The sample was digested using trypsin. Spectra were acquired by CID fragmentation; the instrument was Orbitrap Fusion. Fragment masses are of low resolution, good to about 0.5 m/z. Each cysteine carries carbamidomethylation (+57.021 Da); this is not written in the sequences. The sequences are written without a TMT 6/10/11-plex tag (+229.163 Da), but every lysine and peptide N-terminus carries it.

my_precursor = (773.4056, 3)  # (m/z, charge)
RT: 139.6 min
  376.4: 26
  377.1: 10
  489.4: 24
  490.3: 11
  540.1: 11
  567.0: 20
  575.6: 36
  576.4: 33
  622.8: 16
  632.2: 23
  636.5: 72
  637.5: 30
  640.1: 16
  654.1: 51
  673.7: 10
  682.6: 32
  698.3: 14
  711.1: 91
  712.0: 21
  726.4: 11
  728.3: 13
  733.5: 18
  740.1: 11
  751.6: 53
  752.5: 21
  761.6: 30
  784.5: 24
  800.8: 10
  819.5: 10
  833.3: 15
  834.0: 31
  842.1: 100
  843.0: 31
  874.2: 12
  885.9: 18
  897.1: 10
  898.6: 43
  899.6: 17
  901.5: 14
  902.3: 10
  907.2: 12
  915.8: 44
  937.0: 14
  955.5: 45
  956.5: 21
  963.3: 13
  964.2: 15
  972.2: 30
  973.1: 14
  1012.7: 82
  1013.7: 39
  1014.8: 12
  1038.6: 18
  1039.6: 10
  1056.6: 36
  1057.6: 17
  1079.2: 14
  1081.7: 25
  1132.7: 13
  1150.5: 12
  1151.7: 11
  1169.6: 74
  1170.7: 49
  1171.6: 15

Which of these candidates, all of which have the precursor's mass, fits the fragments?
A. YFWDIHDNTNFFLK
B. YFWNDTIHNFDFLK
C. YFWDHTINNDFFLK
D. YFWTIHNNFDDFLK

Option B. Looking at matched b and y ions, we get 12 for A, 22 for B, 14 for C and 12 for D.

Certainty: 0.99
Explained peaks:
376.4: y1
489.4: y2
575.6: y7(2+)
632.2: y8(2+)
636.5: y3
637.5: y3 iso1
654.1: b8(2+)
682.6: y9(2+)
711.1: b9(2+)
726.4: b3
733.5: y4-H2O
740.1: y10(2+)
751.6: y4
752.5: y4 iso1
784.5: b10(2+)
842.1: b11(2+)
898.6: y5
899.6: y5 iso1
915.8: b12(2+)
955.5: b5
956.5: b5 iso1
972.2: b13(2+)
1012.7: y6
1013.7: y6 iso1
1056.6: b6
1057.6: b6 iso1
1132.7: y7-NH3
1169.6: b7
1170.7: b7 iso1